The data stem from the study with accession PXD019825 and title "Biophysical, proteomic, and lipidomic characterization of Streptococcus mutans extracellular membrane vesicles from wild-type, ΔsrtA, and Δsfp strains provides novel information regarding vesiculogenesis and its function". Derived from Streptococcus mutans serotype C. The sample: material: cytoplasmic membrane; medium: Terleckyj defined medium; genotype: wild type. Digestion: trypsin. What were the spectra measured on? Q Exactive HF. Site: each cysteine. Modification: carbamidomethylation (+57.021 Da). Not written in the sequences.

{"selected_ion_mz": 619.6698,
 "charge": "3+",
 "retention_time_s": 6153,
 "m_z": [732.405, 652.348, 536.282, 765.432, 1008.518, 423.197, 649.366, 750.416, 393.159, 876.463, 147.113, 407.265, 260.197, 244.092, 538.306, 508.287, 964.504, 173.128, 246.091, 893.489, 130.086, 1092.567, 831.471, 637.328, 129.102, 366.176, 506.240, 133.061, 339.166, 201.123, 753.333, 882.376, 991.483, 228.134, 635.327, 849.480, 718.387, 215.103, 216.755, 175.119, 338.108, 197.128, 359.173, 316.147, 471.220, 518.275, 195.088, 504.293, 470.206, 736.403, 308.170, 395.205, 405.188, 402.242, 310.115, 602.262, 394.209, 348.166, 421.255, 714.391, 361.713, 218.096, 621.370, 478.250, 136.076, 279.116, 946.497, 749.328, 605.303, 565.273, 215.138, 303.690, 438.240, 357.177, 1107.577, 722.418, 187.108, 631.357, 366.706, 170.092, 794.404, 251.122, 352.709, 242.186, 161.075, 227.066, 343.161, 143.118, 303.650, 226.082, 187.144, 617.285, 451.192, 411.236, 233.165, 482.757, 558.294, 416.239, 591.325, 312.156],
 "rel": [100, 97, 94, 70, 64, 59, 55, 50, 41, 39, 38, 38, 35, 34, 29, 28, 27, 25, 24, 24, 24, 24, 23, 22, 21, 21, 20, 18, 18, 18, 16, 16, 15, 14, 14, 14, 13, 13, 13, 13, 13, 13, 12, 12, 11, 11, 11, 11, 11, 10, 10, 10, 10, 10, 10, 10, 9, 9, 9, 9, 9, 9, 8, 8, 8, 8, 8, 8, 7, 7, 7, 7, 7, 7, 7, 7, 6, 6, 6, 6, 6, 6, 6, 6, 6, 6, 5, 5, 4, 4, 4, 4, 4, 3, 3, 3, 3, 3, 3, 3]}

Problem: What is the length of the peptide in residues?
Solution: Length: 16 residues.

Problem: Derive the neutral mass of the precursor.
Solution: 1855.988 Da. Working: subtract the proton mass 1.00728 from the m/z, then multiply by 3.

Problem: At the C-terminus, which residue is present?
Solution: K, lysine.

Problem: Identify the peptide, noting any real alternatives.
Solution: LDHGILTVDQINMFLK
Assignment confidence: very high, 99%

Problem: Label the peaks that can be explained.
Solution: 147.113 = y1+ | 260.197 = y2+ | 407.265 = y3+ | 538.306 = y4+ | 652.348 = y5+ | 765.432 = y6+ | 893.489 = y7+ | 1008.518 = y8+ | 1107.577 = y9+ | 366.176 = b3+ | 423.197 = b4+ | 536.282 = b5+ | 649.366 = b6+ | 750.416 = b7+ | 849.480 = b8+ | 964.504 = b9+ | 482.757 = b9++ | 1092.567 = b10+ | 129.102 = y1-H2O+ | 130.086 = y1-NH3+ | 242.186 = y2-H2O+ | 635.327 = y5-NH3+ | 876.463 = y7-NH3+ | 991.483 = y8-NH3+ | 348.166 = b3-H2O+ | 405.188 = b4-H2O+ | 518.275 = b5-H2O+ | 631.357 = b6-H2O+ | 732.405 = b7-H2O+ | 366.706 = b7-H2O++ | 831.471 = b8-H2O+ | 416.239 = b8-H2O++ | 946.497 = b9-H2O+ | 201.123 = a2+ | 395.205 = a4+ | 508.287 = a5+ | 621.370 = a6+ | 722.418 = a7+ | 187.108 = internal-VD-CO | 187.144 = internal-LT-CO | 195.088 = internal-HG | 197.128 = internal-LT-H2O | 215.103 = internal-VD | 215.138 = internal-LT | 218.096 = internal-NM-CO | 228.134 = internal-IN | 244.092 = internal-DQ | 246.091 = internal-NM | 251.122 = internal-MF-CO | 279.116 = internal-MF | 308.170 = internal-HGI | 310.115 = internal-DHG | 316.147 = internal-TVD | 343.161 = internal-VDQ | 357.177 = internal-DQI | 359.173 = internal-INM | 393.159 = internal-NMF | 421.255 = internal-HGIL | 471.220 = internal-DQIN | 506.240 = internal-INMF

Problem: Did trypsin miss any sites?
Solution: None.

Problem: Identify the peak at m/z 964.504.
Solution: m/z 964.504 is assigned as b9+, that is, the first 9 residues (LDHGILTVD), charge 1+.

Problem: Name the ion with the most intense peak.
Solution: m/z 732.405 represents b7-H2O+, namely the first 7 residues (LDHGILT), charge 1+ after loss of water.